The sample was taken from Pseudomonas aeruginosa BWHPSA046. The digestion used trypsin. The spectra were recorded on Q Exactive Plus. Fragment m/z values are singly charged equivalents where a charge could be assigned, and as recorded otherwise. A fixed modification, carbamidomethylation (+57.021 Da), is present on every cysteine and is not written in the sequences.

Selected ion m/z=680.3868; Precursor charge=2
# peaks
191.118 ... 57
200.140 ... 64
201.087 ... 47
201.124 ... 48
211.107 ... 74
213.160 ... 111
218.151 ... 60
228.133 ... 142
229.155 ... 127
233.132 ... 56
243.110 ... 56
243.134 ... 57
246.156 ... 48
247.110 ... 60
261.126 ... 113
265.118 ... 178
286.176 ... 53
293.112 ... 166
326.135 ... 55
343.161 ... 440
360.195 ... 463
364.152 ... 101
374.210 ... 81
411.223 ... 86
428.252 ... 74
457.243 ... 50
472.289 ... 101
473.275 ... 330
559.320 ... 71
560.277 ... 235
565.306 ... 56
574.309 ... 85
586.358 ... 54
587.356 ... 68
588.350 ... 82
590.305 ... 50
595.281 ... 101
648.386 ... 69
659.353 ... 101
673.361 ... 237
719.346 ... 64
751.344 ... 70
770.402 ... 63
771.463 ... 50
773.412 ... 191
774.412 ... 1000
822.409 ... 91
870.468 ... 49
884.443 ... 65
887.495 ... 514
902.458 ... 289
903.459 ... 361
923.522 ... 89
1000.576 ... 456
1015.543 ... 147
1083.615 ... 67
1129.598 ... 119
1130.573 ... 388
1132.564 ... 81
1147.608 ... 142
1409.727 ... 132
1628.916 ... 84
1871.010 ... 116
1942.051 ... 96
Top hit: LVM[+15.9949]LLTNSPSIR [0.99]
Modifications: oxidation on M3
Calculated mass: 1358.7592 Da
Matched intensity: 51%
Backbone bonds with an ion: 7 of 11
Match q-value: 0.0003
Taxon: Pseudomonas aeruginosa
Residues the ladder does not order: L1-V2, P9-R12
Ions assigned: 472.289 [y_4]; 559.320 [y_5]; 673.361 [y_6]; 774.412 [y_7]; 887.495 [y_8]; 1000.576 [y_9]; 1147.608 [y_10]; 574.309 [y_10(2+)]; 213.160 [b_2]; 360.195 [b_3]; 473.275 [b_4]; 586.358 [b_5]; 1083.615 [y_10-CH4SO]; 1129.598 [y_10-H2O]; 1130.573 [y_10-NH3]; 565.306 [y_10-H2O(2+)]; 870.468 [b_8-H2O]; 648.386 [precursor-CH4SO(2+)]; 201.124 [internal SI]; 233.132 [internal M[+15.9949]L-CO]; 247.110 [internal VM[+15.9949]]; 261.126 [internal M[+15.9949]L]; 374.210 [internal M[+15.9949]LL]